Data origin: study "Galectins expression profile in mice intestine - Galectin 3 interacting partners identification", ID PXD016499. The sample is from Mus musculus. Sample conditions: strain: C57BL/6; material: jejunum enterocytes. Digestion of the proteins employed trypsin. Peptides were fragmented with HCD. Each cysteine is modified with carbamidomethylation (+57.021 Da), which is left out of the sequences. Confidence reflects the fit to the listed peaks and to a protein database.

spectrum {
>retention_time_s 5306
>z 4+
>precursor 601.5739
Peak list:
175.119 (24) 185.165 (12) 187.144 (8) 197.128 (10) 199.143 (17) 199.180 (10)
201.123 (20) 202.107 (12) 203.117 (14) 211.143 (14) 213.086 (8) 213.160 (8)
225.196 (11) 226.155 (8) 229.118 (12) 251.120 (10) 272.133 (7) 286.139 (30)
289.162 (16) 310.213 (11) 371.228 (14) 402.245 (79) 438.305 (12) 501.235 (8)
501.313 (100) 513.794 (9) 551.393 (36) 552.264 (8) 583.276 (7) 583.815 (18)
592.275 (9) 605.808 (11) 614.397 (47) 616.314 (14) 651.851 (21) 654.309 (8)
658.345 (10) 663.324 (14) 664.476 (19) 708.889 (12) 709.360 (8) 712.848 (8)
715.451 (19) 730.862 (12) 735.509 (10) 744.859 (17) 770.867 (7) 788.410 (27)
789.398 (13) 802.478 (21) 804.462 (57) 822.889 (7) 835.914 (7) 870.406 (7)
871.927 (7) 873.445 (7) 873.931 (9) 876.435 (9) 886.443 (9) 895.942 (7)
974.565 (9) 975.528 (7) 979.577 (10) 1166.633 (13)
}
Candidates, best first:
1) KPLVIIAEDVDGEALSTLVLNR plus a calcium ion in place of two protons (+37.947 Da), site not determined	0.90
Protein match: 60 kDa heat shock protein, mitochondrial (Hspd1, P63038)
Residues: 269-290
Taxon: Mus musculus
Precursor neutral mass: 2402.266 Da
Peak assignments: 175.119 (y1+), 185.165 (LV-CO internal), 201.123 (LS internal), 211.143 (b4-NH3++), 213.160 (LV internal), 226.155 (b2+), 272.133 (y2-NH3+), 289.162 (y2+), 310.213 (PLV internal), 402.245 (y3+), 438.305 (b4+), 501.313 (y4+), 551.393 (b5+), 605.808 (y11++), 614.397 (y5+), 654.309 (y12-H2O++), 663.324 (y12++), 664.476 (b6+), 712.848 (y13++), 715.451 (y6+), 735.509 (b7+), 744.859 (b14++), 802.478 (y7+), 835.914 (b16-H2O++), 870.406 (y16++), 886.443 (b17-H2O++), 979.577 (b9+)